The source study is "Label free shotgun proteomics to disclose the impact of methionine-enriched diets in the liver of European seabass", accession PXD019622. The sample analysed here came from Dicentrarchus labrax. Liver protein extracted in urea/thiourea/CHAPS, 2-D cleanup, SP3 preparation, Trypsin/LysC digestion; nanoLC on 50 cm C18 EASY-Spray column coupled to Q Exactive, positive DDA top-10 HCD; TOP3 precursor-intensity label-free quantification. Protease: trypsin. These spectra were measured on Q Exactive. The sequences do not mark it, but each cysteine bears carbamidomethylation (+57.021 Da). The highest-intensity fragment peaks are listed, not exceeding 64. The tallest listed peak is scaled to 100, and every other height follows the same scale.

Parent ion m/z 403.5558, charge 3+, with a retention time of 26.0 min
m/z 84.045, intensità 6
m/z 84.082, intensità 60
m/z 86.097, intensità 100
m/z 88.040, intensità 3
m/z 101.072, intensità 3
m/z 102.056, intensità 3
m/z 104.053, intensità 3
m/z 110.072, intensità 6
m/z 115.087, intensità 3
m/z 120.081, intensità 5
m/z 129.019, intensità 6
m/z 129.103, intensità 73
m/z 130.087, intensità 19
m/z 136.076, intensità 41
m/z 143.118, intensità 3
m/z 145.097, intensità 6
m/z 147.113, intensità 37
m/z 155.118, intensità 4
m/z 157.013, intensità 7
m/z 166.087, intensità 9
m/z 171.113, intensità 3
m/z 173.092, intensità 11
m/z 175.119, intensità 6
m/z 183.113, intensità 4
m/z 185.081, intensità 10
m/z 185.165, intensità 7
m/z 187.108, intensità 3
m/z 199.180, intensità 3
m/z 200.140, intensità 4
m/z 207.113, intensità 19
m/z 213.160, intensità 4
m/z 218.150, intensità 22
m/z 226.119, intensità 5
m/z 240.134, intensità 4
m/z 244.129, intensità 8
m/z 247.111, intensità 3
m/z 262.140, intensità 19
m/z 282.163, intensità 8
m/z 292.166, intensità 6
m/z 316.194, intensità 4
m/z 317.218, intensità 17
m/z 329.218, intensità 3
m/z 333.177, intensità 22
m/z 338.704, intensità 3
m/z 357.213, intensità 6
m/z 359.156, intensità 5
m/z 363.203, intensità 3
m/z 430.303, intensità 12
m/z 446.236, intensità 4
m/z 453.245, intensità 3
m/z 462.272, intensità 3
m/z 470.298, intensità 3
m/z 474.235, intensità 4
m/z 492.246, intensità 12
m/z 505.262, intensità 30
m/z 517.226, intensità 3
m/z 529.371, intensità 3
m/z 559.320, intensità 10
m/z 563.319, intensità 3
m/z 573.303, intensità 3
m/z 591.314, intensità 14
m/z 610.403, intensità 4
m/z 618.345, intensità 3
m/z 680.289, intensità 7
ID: AYKEVLTAADK [firm, 98%]
Molecular formula: C54H89N13O18
Calculated monoisotopic mass: 1207.6449 Da
Backbone bonds with an ion: 7 of 10
From protein: Cytochrome c oxidase subunit 4 (LOC127377540, A0A8C4HR45)
Position in protein: 85-95
Protein's organism: Dicentrarchus labrax
Observed mass: 1207.646 Da
Peaks accounted for:
mz,ion
84.05,imm. E-H2O
84.08,imm. K-NH3
86.10,imm. L/I
88.04,imm. D
102.06,imm. E
129.10,y1-H2O
130.09,y1-NH3
136.08,imm. Y
145.10,int. TA-CO
147.11,y1
173.09,int. TA
185.17,int. VL-CO
207.11,a2
213.16,int. VL
244.13,y2-H2O
262.14,y2
292.17,int. YK
333.18,y3
357.21,int. KEV
359.16,int. TAAD
363.20,b3
470.30,int. KEVL
474.24,b4-H2O
492.25,b4
505.26,y5
563.32,a5
573.30,b5-H2O
591.31,b5
618.35,y6